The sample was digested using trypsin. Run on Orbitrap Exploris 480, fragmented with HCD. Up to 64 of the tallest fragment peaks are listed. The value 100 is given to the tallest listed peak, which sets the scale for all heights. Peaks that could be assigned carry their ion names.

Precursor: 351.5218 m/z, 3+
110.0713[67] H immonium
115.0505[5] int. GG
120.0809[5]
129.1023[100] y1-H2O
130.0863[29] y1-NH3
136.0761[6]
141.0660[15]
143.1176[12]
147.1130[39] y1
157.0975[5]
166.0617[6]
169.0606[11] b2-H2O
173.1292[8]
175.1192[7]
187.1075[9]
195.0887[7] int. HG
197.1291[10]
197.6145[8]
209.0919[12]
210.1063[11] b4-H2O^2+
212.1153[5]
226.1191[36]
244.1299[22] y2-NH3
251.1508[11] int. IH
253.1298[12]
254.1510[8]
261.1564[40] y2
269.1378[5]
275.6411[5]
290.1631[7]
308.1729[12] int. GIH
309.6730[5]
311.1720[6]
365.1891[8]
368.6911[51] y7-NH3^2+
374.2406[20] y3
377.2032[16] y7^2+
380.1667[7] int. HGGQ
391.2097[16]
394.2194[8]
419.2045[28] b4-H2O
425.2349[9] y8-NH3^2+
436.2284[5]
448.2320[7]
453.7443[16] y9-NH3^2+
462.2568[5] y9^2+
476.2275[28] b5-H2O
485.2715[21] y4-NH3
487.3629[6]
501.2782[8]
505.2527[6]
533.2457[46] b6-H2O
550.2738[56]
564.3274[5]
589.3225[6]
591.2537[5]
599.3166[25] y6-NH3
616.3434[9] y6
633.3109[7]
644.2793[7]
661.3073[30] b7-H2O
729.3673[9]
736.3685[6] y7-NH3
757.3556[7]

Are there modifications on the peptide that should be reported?
Negative.

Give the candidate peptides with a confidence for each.
EGIHGGQLNK
Confidence: 0.99
Not ruled out: n/a

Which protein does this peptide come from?
Profilin (pfn2b, Q802D5), residues 117 to 126.

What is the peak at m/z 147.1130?
That's y1 at m/z 147.1130, in other words the last residue (K), charge 1+.

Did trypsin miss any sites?
Missed sites: 0.